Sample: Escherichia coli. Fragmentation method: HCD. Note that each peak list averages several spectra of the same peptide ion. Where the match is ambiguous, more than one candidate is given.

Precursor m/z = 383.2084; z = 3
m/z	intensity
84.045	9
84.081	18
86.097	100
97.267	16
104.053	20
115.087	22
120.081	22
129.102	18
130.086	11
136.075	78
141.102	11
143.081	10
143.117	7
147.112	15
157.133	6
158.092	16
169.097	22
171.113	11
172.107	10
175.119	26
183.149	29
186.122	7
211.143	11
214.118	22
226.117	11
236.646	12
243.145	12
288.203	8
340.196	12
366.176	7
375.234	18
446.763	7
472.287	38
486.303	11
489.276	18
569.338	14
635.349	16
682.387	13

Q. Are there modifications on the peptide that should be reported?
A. No, nothing to report.

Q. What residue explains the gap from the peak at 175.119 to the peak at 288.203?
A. The gap equals 113.084 and corresponds to leucine or isoleucine (L/I), which has a residue mass of 113.084.

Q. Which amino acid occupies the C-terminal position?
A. Residue: arginine (R).

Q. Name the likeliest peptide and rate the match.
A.
1. VNVAEYPSLR: very high

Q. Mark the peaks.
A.
175.119	y1
288.203	y2
375.234	y3
472.287	y4
236.646	y4 2+
635.349	y5
214.118	b2
158.092	y1-NH3
186.122	a2
143.117	int(VA-CO)
171.113	int(VA)
84.045	immonium E-H2O
86.097	immonium L/I
136.075	immonium Y

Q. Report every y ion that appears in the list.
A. y1, y2, y3, y4 and y5.

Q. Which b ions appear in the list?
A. b2.